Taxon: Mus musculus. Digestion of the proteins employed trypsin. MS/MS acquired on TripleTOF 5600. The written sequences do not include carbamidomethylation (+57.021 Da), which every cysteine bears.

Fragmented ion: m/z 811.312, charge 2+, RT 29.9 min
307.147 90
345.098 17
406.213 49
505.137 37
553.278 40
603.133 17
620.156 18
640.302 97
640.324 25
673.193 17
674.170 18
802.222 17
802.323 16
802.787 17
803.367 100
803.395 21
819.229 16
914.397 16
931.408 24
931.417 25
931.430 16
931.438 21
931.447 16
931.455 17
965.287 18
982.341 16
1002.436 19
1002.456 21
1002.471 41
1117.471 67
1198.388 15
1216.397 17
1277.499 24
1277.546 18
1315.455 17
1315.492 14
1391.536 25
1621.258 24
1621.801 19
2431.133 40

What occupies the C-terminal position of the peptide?
K = lysine.

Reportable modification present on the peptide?
Modifications to report: none.

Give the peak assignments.
307.147 is y2 +CK, 406.213 is y3 +V, 553.278 is y4 +F, 640.302 is y5 +S, 803.367 is y6 +Y, 931.438 is y7 +Q, 1002.471 is y8 +A, 1277.546 is y10 +CD, 345.098 is b3 +DDN, 505.137 is b4 +C, 620.156 is b5 +D, 1315.492 is b11, 914.397 is y7-NH3, 603.133 is b5-NH3, 673.193 is b6-H2O, 674.170 is b6-NH3, 802.222 is b7-NH3, 965.287 is b8-NH3, 1198.388 is b10-H2O, 802.323 is parent-H2O²⁺

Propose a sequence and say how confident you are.
DDNCDAQYSFVCK (99%)

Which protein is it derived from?
Lithostathine-1 (Reg1, P43137), residues 150 to 162.